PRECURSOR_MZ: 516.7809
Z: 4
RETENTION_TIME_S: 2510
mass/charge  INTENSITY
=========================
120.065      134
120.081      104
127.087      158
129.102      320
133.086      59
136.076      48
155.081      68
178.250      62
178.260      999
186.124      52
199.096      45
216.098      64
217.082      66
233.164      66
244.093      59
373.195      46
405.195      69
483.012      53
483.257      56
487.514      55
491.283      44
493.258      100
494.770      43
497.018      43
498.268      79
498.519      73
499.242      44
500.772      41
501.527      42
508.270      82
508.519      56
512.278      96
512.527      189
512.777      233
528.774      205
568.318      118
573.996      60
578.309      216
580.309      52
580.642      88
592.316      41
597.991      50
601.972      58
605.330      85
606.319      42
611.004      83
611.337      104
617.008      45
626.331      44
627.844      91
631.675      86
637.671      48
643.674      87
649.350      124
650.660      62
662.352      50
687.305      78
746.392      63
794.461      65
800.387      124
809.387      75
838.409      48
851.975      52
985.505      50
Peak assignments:
120.065 → y1
127.087 → a2
155.081 → b2
216.098 → y2-H2O
217.082 → y2-NH3
494.770 → b9^2+
512.278 → precursor-H2O^4+
512.527 → precursor-NH3^4+
512.777 → precursor-NH3^4+ M+1
568.318 → b15^3+
611.004 → b16^3+
611.337 → b16^3+ M+1
746.392 → b7
794.461 → b14^2+
851.975 → b15^2+
Assignment: GPNNHLLKNMKKIVDQNT
Match probability: 90%
Formula: C88H150N28O27S | Precursor error: -0.0 ppm | Share of listed intensity explained: 25% | Protein: Carboxypeptidase E (CPE, P16870) | Organism: Homo sapiens | Measured neutral mass: 2063.094 Da | Order not fixed by the main ion series: G1-P2, N3-L7, K8-N9, M10-V14

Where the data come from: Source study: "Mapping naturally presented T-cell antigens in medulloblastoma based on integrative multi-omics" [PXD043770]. The biological material was derived from Homo sapiens. Experimental condition: material: brain tumor tissue; clinical group: medulloblastoma; extract: HLA class II immunoprecipitation (Tü39 and L243). The samples were not digested with a protease. For these measurements the instrument was Orbitrap Fusion Lumos and fragmentation was done by HCD.